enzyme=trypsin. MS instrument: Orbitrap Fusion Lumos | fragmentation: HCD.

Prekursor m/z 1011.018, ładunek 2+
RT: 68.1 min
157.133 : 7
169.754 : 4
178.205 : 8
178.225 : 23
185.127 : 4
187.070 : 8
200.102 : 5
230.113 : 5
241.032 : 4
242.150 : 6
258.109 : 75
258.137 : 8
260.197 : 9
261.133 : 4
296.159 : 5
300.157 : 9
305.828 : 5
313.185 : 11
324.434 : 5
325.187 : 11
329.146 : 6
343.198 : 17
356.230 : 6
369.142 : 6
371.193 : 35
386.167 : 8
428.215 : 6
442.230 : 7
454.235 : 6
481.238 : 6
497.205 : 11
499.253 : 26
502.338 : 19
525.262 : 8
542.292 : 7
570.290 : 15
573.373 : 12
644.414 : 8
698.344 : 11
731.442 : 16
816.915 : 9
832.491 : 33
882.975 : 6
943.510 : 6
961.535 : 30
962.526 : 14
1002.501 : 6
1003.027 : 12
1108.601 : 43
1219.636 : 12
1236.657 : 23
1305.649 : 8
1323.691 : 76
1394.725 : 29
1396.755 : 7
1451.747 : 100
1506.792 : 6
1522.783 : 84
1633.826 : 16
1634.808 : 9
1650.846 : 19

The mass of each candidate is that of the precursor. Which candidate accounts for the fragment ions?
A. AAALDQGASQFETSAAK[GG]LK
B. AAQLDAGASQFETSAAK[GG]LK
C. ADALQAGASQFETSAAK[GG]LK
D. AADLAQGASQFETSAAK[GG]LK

Option C: ADALQAGASQFETSAAK[GG]LK. For the b and y ions, the match counts are 15 for A, 16 for B, 20 for C and 18 for D.

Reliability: very strong
Labelled peaks: y2 (260.197) | y3 (502.338) | y4 (573.373) | y5 (644.414) | y6 (731.442) | y7 (832.491) | y8 (961.535) | y9 (1108.601) | y10 (1236.657) | y11 (1323.691) | y12 (1394.725) | y13 (1451.747) | y14 (1522.783) | y15 (1650.846) | b2 (187.070) | b3 (258.109) | b4 (371.193) | b5 (499.253) | b6 (570.290) | b8 (698.344) | y10-NH3 (1219.636) | y15-NH3 (1633.826) | y15-H2O^2+ (816.915) | b5-H2O (481.238) | a3 (230.113) | a4 (343.198) | a6 (542.292) | precursor-NH3^2+ (1002.501) | int. AL-CO (157.133) | int. AL (185.127) | int. QA (200.102) | int. LQ (242.150) | int. DAL (300.157) | int. ALQ (313.185) | int. K[GG]L (356.230) | int. DALQ (428.215)